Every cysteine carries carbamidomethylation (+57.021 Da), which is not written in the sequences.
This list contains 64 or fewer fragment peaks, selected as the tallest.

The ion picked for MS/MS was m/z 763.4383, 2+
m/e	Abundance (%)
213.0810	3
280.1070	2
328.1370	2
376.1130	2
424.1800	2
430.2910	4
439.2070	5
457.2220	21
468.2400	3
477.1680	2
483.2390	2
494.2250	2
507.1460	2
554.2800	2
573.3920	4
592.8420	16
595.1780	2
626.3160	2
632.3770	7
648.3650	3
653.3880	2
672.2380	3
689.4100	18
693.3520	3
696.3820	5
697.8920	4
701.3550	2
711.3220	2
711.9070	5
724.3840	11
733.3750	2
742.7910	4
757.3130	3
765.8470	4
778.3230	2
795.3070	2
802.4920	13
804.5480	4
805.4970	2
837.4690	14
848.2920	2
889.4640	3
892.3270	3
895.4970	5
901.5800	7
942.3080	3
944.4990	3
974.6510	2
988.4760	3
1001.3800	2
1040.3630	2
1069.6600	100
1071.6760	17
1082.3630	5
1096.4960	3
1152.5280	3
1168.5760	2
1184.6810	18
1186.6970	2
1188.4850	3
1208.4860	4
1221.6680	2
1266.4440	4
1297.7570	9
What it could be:
1) DLLDPAVIGTTGILK, 0.99
Formula: C69H120N16O22
Calculated monoisotopic mass: 1524.8763 Da
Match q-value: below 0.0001
Precursor neutral mass: 1524.862 Da
Identified fragments: 457.22 b(4); 554.28 b(5); 592.84 y(12)++; 689.41 y(7); 724.38 b(7); 802.49 y(8); 837.47 b(8); 901.58 y(9); 1069.66 y(11); 1184.68 y(12); 1297.76 y(13)

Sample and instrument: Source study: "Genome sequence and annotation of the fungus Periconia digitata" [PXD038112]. Species sampled: Periconia digitata. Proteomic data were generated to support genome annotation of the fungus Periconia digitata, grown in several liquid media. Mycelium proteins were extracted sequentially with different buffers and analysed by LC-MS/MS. Sample conditions: strain: Y3 (CNCM I-4278); material: mycelium. Cleaved with trypsin. Data were collected on timsTOF Pro.